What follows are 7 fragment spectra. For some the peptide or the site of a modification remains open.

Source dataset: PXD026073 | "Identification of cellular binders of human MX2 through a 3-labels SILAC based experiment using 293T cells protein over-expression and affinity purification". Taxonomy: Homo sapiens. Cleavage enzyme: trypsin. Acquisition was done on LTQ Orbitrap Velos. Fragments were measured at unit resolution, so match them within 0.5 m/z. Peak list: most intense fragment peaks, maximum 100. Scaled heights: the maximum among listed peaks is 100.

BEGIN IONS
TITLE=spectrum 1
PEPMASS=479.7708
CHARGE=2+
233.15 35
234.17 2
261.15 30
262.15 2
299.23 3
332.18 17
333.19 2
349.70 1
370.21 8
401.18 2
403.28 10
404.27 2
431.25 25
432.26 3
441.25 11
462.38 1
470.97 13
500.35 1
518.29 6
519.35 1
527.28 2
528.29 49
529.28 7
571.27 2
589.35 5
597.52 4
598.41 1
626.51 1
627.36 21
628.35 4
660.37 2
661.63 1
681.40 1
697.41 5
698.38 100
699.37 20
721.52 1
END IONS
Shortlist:
- M(ox)LMK(+8)VFR(+10) (moderate, 80%)
Neutral mass: 957.527 Da
Peak assignments: 698.38 y5, 528.29 b4, 233.15 a2, 261.15 b2, 431.25 y3, 627.36 b5, 699.37 y5 M+1, 332.18 y2, 470.97 prec-H2O++, 529.28 b4 M+1, 628.35 b5 M+1, 432.26 y3 M+1

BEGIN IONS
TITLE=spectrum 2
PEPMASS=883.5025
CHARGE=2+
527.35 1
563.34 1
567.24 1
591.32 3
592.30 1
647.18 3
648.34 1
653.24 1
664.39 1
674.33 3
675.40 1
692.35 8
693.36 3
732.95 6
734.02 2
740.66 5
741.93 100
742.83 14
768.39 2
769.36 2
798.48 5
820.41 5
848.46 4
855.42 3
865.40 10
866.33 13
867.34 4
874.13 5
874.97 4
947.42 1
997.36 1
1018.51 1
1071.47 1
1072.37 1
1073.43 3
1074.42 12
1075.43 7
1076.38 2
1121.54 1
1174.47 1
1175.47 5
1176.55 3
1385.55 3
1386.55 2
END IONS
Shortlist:
- LGLPPLTPEQQEALQK(+4) (high, 90%)
Theoretical neutral mass: 1764.9924 Da | Explained intensity: 62% | Bonds covered: 6 of 15 | Taxon: Homo sapiens | Neutral mass: 1764.990 Da
Peak assignments: 741.93 y13++, 1074.42 y9, 692.35 b7, 1075.43 y9 M+1, 732.95 y13-H2O++, 798.48 y14++, 1175.47 y10, 848.46 y7, 591.32 b6, 1176.55 y10 M+1, 674.33 b7-H2O, 1385.55 y12, 1386.55 y12 M+1, 675.40 b7-H2O M+1

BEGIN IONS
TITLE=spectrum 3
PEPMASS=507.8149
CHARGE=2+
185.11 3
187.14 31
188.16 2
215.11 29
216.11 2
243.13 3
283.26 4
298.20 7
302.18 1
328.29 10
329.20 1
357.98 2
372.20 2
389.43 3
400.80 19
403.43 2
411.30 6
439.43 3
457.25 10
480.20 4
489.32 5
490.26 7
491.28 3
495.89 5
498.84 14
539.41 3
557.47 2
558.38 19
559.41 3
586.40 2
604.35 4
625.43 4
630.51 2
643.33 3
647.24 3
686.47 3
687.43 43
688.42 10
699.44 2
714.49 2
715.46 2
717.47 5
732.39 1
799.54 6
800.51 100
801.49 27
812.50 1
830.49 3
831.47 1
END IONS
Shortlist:
- TLIEFLLR(+10) (very high, 99%)
Theoretical neutral mass: 1013.6149 Da | Explained intensity: 80% | Bonds covered: 6 of 7 | Taxon: Homo sapiens | Neutral mass: 1013.615 Da
Peak assignments: 800.51 y6, 687.43 y5, 187.14 a2, 215.11 b2, 801.49 y6 M+1, 400.80 y6++, 558.38 y4, 498.84 prec-H2O++, 457.25 b4, 688.42 y5 M+1, 328.29 b3, 298.20 y2, 411.30 y3, 717.47 b6, 604.35 b5, 559.41 y4 M+1, 185.11 y1, 830.49 b7, 699.44 b6-H2O, 831.47 b7 M+1

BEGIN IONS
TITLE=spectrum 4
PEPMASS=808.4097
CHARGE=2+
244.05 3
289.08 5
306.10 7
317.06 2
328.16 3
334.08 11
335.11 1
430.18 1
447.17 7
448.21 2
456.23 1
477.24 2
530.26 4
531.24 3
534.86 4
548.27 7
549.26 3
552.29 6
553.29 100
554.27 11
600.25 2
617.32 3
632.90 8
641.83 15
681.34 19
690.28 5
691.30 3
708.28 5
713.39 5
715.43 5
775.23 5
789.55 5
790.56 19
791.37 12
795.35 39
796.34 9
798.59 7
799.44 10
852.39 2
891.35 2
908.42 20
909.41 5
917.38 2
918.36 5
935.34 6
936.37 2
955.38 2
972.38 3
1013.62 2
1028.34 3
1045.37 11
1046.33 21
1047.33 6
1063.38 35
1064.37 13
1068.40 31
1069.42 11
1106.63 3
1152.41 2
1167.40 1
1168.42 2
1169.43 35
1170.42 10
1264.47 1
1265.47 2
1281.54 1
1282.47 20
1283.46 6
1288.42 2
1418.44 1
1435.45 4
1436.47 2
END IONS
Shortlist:
- WFLTC(cam)INQPQFR(+6) (very high, 99%)
Theoretical neutral mass: 1614.8072 Da | Explained intensity: 80% | Bonds covered: 10 of 11 | Taxon: Homo sapiens | Neutral mass: 1614.805 Da
Peak assignments: 553.29 y4, 795.35 y6, 1169.43 y9, 1063.38 b8, 1068.40 y8, 1046.33 b8-NH3, 1282.47 y10, 908.42 y7, 681.34 y5, 641.83 y10++, 1064.37 b8 M+1, 554.27 y4 M+1, 1045.37 b8-H2O, 334.08 b2, 1069.42 y8 M+1, 1170.42 y9 M+1, 799.44 prec-H2O++, 796.34 y6 M+1, 306.10 a2, 548.27 b4, 447.17 b3, 1283.46 y10 M+1, 935.34 b7, 1047.33 b8-NH3 M+1, 918.36 b7-NH3, 708.28 b5, 715.43 y11++, 909.41 y7 M+1, 690.28 b5-H2O, 534.86 y8++, 530.26 b4-H2O, 549.26 b4 M+1, 328.16 y2, 917.38 b7-H2O, 936.37 b7 M+1, 448.21 b3 M+1, 456.23 y3

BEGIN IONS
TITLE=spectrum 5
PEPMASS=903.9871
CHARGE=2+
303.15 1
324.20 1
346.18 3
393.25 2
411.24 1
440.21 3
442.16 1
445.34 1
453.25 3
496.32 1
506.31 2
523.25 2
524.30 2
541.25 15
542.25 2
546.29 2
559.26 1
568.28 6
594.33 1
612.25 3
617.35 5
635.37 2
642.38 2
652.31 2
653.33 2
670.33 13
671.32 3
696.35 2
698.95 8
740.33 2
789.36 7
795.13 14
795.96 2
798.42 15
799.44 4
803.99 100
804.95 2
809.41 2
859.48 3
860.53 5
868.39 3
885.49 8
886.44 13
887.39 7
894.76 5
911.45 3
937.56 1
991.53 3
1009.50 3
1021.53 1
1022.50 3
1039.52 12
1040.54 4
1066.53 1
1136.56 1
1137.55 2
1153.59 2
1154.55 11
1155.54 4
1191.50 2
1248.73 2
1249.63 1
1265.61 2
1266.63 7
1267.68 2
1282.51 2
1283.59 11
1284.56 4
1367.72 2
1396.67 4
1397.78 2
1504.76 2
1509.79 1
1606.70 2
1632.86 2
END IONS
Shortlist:
- SLPLLEN(deam)QIKETHQR (high, 95%)
Theoretical neutral mass: 1805.9636 Da | Explained intensity: 72% | Bonds covered: 13 of 14 | Taxon: Homo sapiens | Neutral mass: 1805.960 Da
Peak assignments: 803.99 y13++, 541.25 y4, 798.42 y6, 795.13 y13-H2O++, 670.33 y5, 1039.52 y8, 1283.59 y10, 1154.55 y9, 698.95 y11++, 1266.63 b11, 860.53 y14++, 799.44 y6 M+1, 1284.56 y10 M+1, 1396.67 y11, 1155.54 y9 M+1, 1040.54 y8 M+1, 440.21 y3, 911.45 y7, 868.39 a8, 671.32 y5 M+1, 1022.50 y8-NH3, 1009.50 b9, 991.53 b9-H2O, 1267.68 b11 M+1, 1265.61 y10-H2O, 393.25 b4-H2O, 1504.76 b13, 1606.70 y13, 635.37 b6-H2O, 1632.86 b14, 653.33 b6, 506.31 b5-H2O, 542.25 y4 M+1, 1367.72 b12, 1397.78 y11 M+1, 303.15 y2, 411.24 b4

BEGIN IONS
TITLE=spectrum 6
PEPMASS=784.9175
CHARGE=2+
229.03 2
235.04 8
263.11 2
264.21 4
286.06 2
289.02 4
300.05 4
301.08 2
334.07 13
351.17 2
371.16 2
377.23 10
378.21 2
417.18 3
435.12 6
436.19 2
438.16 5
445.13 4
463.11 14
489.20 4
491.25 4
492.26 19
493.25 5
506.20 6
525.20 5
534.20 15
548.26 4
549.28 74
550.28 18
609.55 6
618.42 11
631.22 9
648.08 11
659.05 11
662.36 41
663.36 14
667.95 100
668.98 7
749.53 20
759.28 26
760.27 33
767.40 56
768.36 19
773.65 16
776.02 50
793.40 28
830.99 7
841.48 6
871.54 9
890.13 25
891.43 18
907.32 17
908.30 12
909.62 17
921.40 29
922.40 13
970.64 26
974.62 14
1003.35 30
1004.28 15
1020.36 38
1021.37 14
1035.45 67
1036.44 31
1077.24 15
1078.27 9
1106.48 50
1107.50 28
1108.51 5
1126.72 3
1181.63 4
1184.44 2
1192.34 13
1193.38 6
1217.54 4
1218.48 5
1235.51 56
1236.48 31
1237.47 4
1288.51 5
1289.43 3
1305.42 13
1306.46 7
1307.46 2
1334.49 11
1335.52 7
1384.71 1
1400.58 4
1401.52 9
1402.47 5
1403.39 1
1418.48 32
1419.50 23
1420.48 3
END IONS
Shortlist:
- AYVEANQMLGDLIK(+4) (very high, 99%)
Theoretical neutral mass: 1567.8218 Da | Explained intensity: 77% | Bonds covered: 13 of 13 | Taxon: Homo sapiens | Neutral mass: 1567.820 Da
Peak assignments: 667.95 y12++, 549.28 y5, 1035.45 y9, 1235.51 y11, 1106.48 y10, 776.02 prec-H2O++, 662.36 y6, 1020.36 b9, 1418.48 b13, 1236.48 y11 M+1, 1036.44 y9 M+1, 1003.35 b9-NH3, 921.40 y8, 1107.50 y10 M+1, 793.40 y7, 759.28 b7-NH3, 1419.50 b13 M+1, 749.53 y13++, 492.26 y4, 550.28 y5 M+1, 907.32 b8, 534.20 b5, 1004.28 b9-NH3 M+1, 1077.24 b10, 1021.37 b9 M+1, 463.11 b4, 663.36 y6 M+1, 1192.34 b11, 1305.42 b12, 922.40 y8 M+1, 334.07 b3, 908.30 b8 M+1, 1334.49 y12, 618.42 y11++, 648.08 b6, 377.23 y3, 631.22 b6-NH3, 1078.27 b10 M+1, 1401.52 b13-NH3, 235.04 b2, 1335.52 y12 M+1, 1306.46 b12 M+1, 435.12 a4, 1193.38 b11 M+1, 506.20 a5, 1218.48 y11-NH3, 1288.51 b12-NH3, 1402.47 b13-NH3 M+1, 493.25 y4 M+1, 1400.58 b13-H2O, 264.21 y2, 445.13 b4-H2O, 1217.54 y11-H2O, 1289.43 b12-NH3 M+1, 378.21 y3 M+1

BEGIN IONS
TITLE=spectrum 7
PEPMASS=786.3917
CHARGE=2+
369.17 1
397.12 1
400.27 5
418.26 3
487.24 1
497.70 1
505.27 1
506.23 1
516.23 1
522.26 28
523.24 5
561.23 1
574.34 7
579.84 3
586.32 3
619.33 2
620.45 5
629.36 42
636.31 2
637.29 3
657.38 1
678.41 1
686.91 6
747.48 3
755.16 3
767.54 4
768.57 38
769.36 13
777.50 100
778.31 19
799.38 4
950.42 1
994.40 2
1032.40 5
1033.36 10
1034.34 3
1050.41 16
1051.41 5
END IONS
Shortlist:
- QADVFPDR(+6)DHFGR(+6) (very high, 99%)
Theoretical neutral mass: 1570.7679 Da | Explained intensity: 68% | Bonds covered: 6 of 12 | Taxon: Homo sapiens | Neutral mass: 1570.769 Da
Peak assignments: 777.50 prec-H2O++, 629.36 y10++, 522.26 y4, 1050.41 b9, 1033.36 b9-NH3, 686.91 y11++, 1051.41 b9 M+1, 400.27 y6++, 523.24 y4 M+1, 1032.40 b9-H2O, 799.38 y6, 1034.34 b9-NH3 M+1, 637.29 y5, 755.16 b7-H2O, 579.84 y9++